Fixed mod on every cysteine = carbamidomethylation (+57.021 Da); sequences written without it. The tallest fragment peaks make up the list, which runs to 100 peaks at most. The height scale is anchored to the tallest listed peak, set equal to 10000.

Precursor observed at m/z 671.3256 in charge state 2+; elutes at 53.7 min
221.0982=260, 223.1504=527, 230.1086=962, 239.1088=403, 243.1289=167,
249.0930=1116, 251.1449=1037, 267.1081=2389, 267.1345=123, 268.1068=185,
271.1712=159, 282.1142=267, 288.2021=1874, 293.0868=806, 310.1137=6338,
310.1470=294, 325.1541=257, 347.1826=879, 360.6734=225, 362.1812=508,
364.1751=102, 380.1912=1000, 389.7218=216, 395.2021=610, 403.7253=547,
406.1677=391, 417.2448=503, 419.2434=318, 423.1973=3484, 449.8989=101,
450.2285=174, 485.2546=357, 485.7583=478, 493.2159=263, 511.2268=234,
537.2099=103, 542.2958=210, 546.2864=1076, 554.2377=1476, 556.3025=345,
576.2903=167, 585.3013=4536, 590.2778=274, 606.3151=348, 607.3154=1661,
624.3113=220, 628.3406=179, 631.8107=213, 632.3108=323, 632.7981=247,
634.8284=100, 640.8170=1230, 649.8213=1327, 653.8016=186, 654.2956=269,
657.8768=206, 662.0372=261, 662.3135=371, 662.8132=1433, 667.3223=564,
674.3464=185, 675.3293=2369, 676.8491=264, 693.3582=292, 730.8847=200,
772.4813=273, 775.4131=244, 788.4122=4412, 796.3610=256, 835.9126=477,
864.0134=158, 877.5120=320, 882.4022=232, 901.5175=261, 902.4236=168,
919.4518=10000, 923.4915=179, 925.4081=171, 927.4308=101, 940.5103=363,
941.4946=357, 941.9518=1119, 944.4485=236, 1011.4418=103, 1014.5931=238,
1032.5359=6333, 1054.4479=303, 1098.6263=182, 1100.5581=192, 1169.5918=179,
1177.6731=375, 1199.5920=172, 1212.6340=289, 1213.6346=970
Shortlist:
1. [Carbamyl]-EHLMLEEELR (secure)
Molecular formula: C56H92N16O20S | Calculated monoisotopic mass: 1340.6395 Da | Error: -2.1 ppm | Bond coverage: 8 of 9 | Protein match: Desmoplakin (DSP, P15924) | Neutral mass: 1340.637 Da
Identified fragments:
| m/z | ion |
|---|---|
| 919.4518 | y7 |
| 310.1137 | b2 |
| 1032.5359 | y8 |
| 585.3013 | y9^2 |
| 788.4122 | y6 |
| 423.1973 | b3 |
| 675.3293 | y5 |
| 288.2021 | y2 |
| 554.2377 | b4 |
| 662.8132 | precursor-NH3^2 |
| 546.2864 | y4 |
| 395.2021 | a3 |
| 667.3223 | b5 |
| 417.2448 | y3 |
| 662.3135 | precursor-H2O^2 |
| 1054.4479 | b8 |
| 796.3610 | b6 |
| 1169.5918 | y9 |
| 925.4081 | b7 |
| 902.4236 | y7-NH3 |
| 576.2903 | y9-H2O^2 |

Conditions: The sample comes from Homo sapiens. Sample conditions: strain: BT-474; material: cultured breast cancer cells; extract: full proteome, hydrophilic strong anion exchange fractionation; fraction: 21. For digestion, trypsin was used. Fragmented by HCD.